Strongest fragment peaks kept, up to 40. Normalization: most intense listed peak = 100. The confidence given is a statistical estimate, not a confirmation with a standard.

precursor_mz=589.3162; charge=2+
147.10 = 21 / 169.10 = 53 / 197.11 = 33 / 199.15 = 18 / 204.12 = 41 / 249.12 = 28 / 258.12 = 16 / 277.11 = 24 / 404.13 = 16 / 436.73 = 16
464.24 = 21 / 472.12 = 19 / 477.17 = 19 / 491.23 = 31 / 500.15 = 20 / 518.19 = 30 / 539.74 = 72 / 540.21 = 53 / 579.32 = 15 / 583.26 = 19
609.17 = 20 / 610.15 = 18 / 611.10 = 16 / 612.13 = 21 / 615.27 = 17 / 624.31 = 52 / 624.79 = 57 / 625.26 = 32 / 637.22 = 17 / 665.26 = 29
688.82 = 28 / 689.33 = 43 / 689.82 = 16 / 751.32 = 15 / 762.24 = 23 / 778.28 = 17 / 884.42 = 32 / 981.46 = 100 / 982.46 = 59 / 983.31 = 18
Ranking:
1. VPPGFTDFIGK, 99%
Theoretical neutral mass: 1176.6179 Da; Intensity explained: 42%; Cleavages seen: 7 of 10; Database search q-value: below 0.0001; From protein: Arsenite-activated ATPase ArsA (Tery_2327, Q112M5); Precursor neutral mass: 1176.618 Da; Order not fixed by the main ion series: G4-T6, F8-I9
Assignments:
981.46	y9
539.74	y10++
982.46	y9 iso1
169.10	a2
204.12	y2
197.11	b2
884.42	y8
491.23	y9++
277.11	b3-NH3
464.24	y4
147.10	y1
579.32	y5

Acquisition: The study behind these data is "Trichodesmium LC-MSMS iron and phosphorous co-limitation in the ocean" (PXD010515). The sample comes from Trichodesmium erythraeum IMS101. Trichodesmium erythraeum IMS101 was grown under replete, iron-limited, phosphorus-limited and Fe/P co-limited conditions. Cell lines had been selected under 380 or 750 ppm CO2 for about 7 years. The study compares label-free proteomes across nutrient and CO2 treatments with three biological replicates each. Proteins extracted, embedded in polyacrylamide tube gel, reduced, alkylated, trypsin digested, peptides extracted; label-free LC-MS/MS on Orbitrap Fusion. Sample conditions: strain: IMS101. Cleaved with trypsin. The mass spectrometer used for acquisition was Orbitrap Fusion. Fragment tolerance: 0.5 m/z.